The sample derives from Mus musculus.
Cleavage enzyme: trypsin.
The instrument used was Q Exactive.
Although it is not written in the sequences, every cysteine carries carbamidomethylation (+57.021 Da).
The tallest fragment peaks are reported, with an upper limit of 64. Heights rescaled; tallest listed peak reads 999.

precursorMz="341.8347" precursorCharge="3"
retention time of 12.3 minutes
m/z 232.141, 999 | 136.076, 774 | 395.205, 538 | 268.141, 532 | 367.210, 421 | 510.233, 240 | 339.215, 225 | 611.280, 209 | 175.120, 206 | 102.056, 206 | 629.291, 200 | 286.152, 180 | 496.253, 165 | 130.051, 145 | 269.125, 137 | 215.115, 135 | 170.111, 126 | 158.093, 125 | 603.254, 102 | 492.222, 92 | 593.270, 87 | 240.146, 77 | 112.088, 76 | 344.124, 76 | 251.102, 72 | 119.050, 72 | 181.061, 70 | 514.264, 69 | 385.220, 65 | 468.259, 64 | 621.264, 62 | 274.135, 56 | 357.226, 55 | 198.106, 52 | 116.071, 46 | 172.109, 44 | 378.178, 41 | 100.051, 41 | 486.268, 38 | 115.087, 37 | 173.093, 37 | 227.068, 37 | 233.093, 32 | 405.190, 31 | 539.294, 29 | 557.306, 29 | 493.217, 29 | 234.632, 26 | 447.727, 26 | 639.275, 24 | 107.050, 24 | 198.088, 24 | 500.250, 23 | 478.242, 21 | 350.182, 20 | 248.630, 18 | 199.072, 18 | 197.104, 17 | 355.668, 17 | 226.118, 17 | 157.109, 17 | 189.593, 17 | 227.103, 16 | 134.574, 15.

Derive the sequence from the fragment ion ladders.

The precursor's neutral mass is 1022.482 Da, given m/z 341.8347 and charge 3+.

y series, C-terminal residue first, counted from water plus a proton (19.018):
y1 175.120: +156.102 = R
y2 232.141: +57.021 = G
y3 395.205: +163.064 = Y
y4 510.233: +115.028 = D
y5 639.275: +129.042 = E
Beyond the last y ion, up to the whole peptide (MH+): 384.21 = unidentified residues

b series (read from the N-terminus; start 1.007, a proton):
b2 286.152: +285.145 = tentatively E + R, or V + W, order unknown
b3 385.220: +99.068 = V
b4 514.264: +129.044 = E
b5 629.291: +115.027 = D
Between the last b ion and the whole peptide (MH+ - H2O): 376.19 = unidentified residues

Partial sequence: [285.145]VEDYGR.

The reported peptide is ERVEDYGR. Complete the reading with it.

ER weighs 285.144, for the gap of 285.145.
The whole peptide comes to 1022.478 Da, against 1022.482 measured.

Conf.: 0.99
What each peak is: y1 (175.120) | y2 (232.141) | y3 (395.205) | y3++ (198.106) | y4 (510.233) | y5 (639.275) | y7++ (447.727) | b2 (286.152) | b3 (385.220) | b4 (514.264) | b5 (629.291) | y1-H2O (157.109) | y1-NH3 (158.093) | y2-NH3 (215.115) | y3-NH3 (378.178) | y3-NH3++ (189.593) | y4-H2O (492.222) | y5-H2O (621.264) | b2-H2O (268.141) | b2-NH3 (269.125) | b2-H2O++ (134.574) | b3-H2O (367.210) | b4-H2O (496.253) | b4-H2O++ (248.630) | b5-H2O (611.280) | a1 (102.056) | a3 (357.226) | a4 (486.268) | int. RVED (500.250) | imm R-NH3 (112.088) | imm Y (136.076)